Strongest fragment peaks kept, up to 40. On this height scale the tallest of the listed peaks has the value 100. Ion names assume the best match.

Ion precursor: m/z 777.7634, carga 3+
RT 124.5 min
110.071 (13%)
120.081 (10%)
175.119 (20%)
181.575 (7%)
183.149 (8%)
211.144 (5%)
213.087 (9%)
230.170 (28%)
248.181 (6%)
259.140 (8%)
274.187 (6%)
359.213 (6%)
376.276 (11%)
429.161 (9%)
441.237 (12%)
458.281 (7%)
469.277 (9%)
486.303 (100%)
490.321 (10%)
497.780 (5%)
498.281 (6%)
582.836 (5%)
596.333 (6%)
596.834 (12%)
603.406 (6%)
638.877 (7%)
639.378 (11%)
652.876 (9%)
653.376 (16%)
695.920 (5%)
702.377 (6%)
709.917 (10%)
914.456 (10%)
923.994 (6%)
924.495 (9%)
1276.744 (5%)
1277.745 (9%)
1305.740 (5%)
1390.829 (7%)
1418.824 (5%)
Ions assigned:
y1+ +R	175.119
y4+ +PLT	486.303
y6+ +TD	702.377
y8+ +PD	914.456
b1+ +(tmt)-E	359.213
b2+ +V	458.281
b8++	596.333
b9++ +L	652.876
y2-NH3+	259.140
y4-NH3+	469.277
LP-CO internal	183.149
LP internal	211.144
PD internal	213.087
PDTD internal	429.161
Imm-F	120.081
intact tag	230.170
Best match: (tmt)-EVLRESFTLLPDTDPLTR, probability 0.90
Modifications: a TMT 6/10/11-plex tag on the N-terminus | Elemental formula: C101[13C]4H172N25[15N]O33 | Calculated monoisotopic mass: 2330.2685 Da | Mass error: -0.0 ppm | Share of listed intensity explained: 57% | Backbone bonds with an ion: 8 of 17 | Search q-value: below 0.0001 | Source protein: Junction-mediating and -regulatory protein (Jmy, Q9QXM1) | Species: Mus musculus | Precursor neutral mass: 2330.268 Da

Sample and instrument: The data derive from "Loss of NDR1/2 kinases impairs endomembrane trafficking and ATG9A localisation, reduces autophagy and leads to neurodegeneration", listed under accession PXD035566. The sample was obtained from Mus musculus. The digestion used trypsin. Instrument: Orbitrap Eclipse; fragmentation: HCD.